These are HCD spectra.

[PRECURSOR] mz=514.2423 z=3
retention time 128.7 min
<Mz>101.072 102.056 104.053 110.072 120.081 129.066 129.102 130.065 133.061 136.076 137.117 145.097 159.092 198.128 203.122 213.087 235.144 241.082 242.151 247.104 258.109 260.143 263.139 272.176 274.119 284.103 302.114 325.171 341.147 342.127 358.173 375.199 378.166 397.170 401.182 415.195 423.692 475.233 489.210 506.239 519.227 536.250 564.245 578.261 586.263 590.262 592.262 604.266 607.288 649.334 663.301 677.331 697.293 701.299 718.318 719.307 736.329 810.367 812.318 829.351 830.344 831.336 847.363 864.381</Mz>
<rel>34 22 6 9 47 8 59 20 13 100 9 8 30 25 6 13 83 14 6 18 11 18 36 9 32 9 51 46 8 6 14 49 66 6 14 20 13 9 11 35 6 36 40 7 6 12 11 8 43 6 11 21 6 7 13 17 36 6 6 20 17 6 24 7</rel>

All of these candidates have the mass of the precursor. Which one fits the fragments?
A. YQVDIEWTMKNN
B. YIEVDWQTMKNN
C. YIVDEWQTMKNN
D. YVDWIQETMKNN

Option D. Per candidate, the matched b and y ions number 5 for A, 5 for B, 5 for C and 11 for D.

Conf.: 0.99
Ion assignments:
imm. Q: 101.072
imm. E: 102.056
imm. M: 104.053
y1: 133.061
imm. Y: 136.076
imm. W: 159.092
a2: 235.144
int(IQ): 242.151
y2: 247.104
int(QE): 258.109
int(MK): 260.143
b2: 263.139
int(DW-CO): 274.119
int(DW): 302.114
y3-NH3: 358.173
y3: 375.199
b3: 378.166
int(VDW): 401.182
int(DWI): 415.195
y7-H2O++: 423.692
int(TMKN): 475.233
y4-NH3: 489.210
y4: 506.239
a4: 536.250
b4: 564.245
y5-NH3: 590.262
y5: 607.288
a5: 649.334
b5: 677.331
y6-H2O: 718.318
y6-NH3: 719.307
y6: 736.329
y7-NH3: 847.363
y7: 864.381